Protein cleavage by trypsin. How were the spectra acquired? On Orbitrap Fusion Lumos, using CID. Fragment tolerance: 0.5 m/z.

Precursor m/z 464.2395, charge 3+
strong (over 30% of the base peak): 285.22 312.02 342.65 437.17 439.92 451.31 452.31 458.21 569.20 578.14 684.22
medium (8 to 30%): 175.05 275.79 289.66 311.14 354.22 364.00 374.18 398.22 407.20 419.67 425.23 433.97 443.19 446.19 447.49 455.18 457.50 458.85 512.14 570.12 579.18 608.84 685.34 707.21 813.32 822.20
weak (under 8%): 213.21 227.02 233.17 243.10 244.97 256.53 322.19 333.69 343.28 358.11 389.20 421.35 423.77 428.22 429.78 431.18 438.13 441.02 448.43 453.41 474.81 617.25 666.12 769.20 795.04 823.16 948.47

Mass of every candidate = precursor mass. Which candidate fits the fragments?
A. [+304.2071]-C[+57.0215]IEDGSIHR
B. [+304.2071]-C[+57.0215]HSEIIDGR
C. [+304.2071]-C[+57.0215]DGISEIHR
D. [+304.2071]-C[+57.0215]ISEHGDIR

A

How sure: 0.99
Matched peaks:
175.05  y1 +R
312.02  y2 +H
425.23  y3 +I
213.21  y3^2
512.14  y4 +S
256.53  y4^2
569.20  y5 +G
285.22  y5^2
684.22  y6 +D
342.65  y6^2
813.32  y7 +E
407.20  y7^2
578.14  b2 +[+304.2071]-C[+57.0215]I
289.66  b2^2
707.21  b3 +E
354.22  b3^2
822.20  b4 +D
439.92  b5^2 +G
608.84  b8^2 +SIH
333.69  y6-H2O^2
398.22  y7-H2O^2
431.18  b5-H2O^2
437.17  a1
458.21  prec-H2O^3
570.12  y5 M+1
579.18  b2 M+1
685.34  y6 M+1
823.16  b4 M+1